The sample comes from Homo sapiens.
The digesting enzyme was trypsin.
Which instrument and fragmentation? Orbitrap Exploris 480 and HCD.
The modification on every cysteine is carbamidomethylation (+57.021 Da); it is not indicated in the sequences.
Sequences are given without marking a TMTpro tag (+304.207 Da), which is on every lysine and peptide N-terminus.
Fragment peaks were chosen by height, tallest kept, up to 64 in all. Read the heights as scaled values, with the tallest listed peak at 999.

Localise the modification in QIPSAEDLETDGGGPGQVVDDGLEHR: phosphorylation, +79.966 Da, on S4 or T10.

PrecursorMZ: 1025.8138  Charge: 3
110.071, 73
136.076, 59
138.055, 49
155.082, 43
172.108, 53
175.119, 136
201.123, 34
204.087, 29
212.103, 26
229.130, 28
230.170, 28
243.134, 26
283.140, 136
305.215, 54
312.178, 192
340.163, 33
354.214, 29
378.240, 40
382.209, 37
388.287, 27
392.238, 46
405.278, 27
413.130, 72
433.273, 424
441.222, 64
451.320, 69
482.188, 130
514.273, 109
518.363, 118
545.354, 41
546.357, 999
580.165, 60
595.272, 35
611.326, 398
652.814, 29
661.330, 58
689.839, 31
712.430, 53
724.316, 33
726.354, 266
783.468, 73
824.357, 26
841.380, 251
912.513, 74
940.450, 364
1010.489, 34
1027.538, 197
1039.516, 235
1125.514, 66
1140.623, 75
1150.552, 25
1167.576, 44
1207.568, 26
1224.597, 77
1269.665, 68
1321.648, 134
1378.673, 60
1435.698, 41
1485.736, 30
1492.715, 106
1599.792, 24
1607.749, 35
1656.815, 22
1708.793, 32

S4 is the modified position, so the peptide reads QIPS[+79.9663]AEDLETDGGGPGQVVDDGLEHR. Compatible with b(6) at 1010.489, b(7) at 1125.514 and y(17) at 1708.793: S4. Not compatible: T10.

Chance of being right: 99%
Peaks accounted for:
m/z 175.119: y(1)
m/z 312.178: y(2)
m/z 441.222: y(3)
m/z 611.326: y(5)
m/z 726.354: y(6)
m/z 841.380: y(7)
m/z 940.450: y(8)
m/z 1039.516: y(9)
m/z 1167.576: y(10)
m/z 1224.597: y(11)
m/z 1321.648: y(12)
m/z 661.330: y(12)^2
m/z 1378.673: y(13)
m/z 689.839: y(13)^2
m/z 1435.698: y(14)
m/z 1492.715: y(15)
m/z 1607.749: y(16)
m/z 1708.793: y(17)
m/z 433.273: b(1)
m/z 546.357: b(2)
m/z 1010.489: b(6)
m/z 1125.514: b(7)
m/z 824.357: y(7)-NH3
m/z 1150.552: y(10)-NH3
m/z 1207.568: y(11)-NH3
m/z 652.814: y(12)-NH3^2
m/z 712.430: b(4)-H3PO4
m/z 783.468: b(5)-H3PO4
m/z 912.513: b(6)-H3PO4
m/z 1027.538: b(7)-H3PO4
m/z 1140.623: b(8)-H3PO4
m/z 1269.665: b(9)-H3PO4
m/z 1485.736: b(11)-H3PO4
m/z 1599.792: b(13)-H3PO4
m/z 1656.815: b(14)-H3PO4
m/z 405.278: a(1)
m/z 518.363: a(2)
m/z 155.082: int GP
m/z 212.103: int GGP
m/z 243.134: int LE
m/z 283.140: int PGQ
m/z 340.163: int GPGQ
m/z 382.209: int PGQV
m/z 580.165: int PS[+79.9663]AED
m/z 110.071: immonium H
m/z 305.215: intact tag